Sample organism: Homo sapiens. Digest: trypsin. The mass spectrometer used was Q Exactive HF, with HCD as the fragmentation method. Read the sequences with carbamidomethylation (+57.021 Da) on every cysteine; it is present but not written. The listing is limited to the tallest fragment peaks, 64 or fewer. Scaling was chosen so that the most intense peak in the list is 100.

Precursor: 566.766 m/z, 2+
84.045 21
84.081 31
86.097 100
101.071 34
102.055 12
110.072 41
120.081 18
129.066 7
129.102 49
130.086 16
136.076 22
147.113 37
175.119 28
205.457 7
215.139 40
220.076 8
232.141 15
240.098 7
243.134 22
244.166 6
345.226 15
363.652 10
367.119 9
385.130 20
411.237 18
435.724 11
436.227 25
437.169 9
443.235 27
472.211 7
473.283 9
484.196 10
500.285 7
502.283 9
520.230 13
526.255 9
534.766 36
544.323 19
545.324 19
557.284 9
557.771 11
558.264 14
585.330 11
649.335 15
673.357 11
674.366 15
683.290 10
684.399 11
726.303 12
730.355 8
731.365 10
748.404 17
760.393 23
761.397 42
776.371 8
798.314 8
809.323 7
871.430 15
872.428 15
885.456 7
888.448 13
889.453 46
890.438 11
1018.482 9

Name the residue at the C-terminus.
Lysine (K)

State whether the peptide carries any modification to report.
Yes (oxidation on M7).

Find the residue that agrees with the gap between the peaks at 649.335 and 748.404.
They sit 99.069 apart, and that matches valine (V) (residue mass 99.068).

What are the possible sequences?
CSHVQNM(ox)IK
Chance of being right: 0.99

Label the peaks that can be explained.
147.11 (y1); 649.34 (y5); 748.40 (y6); 885.46 (y7); 443.24 (y7 2+); 385.13 (b3); 484.20 (b4); 726.30 (b6); 363.65 (b6 2+); 437.17 (b7 2+); 129.10 (y1-H2O); 130.09 (y1-NH3); 684.40 (y6-CH4SO); 411.24 (y7-CH4SO 2+); 367.12 (b3-H2O); 220.08 (a2); 534.77 (p-CH4SO 2+); 84.05 (imm(Q-NH3)); 84.08 (imm(K-NH3)); 86.10 (imm(L/I)); 101.07 (imm(Q)); 110.07 (imm(H))